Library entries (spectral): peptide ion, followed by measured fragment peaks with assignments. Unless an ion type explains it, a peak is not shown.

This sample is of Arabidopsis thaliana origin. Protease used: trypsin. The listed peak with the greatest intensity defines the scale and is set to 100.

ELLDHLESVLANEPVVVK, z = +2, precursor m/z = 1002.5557
147.113 11 y1
169.134 8 PV-CO internal
197.129 15 PV internal
215.139 6 a2
243.134 6 b2
244.092 4 NE internal
246.181 17 y2
253.094 4 DH internal
296.196 13 PVV internal
298.213 4 VVV internal
315.129 4 ANE internal
345.250 19 y3
366.177 3 LDH internal
495.221 5 DHLE internal
541.371 47 y5
580.310 13 a5
590.291 11 b5-H2O
608.303 34 b5
670.409 7 y6
703.379 8 b6-H2O
721.388 34 b6
723.371 7 b13-H2O++
732.374 22 b13++
767.433 30 y14++
784.452 13 y7
824.946 14 y15++
830.425 5 b15++
832.423 7 b7-H2O
850.430 29 b7
855.493 24 y8
881.484 11 y16++
919.455 11 b8-H2O
937.466 13 b8
968.579 30 y9
993.546 100 p-H2O++
1018.526 30 b9-H2O
1036.535 23 b9
1067.642 11 y10
1131.599 4 b10-H2O
1149.613 24 b10
1154.683 36 y11
1202.633 10 b11-H2O
1220.649 24 b11
1283.721 51 y12
1317.684 5 b12-NH3
1334.692 15 b12
1396.808 38 y13
1445.720 14 b13-H2O
1463.733 58 b13
1533.872 8 y14
1648.876 8 y15
1659.856 13 b15
1758.932 12 b16
Est. probability: 99%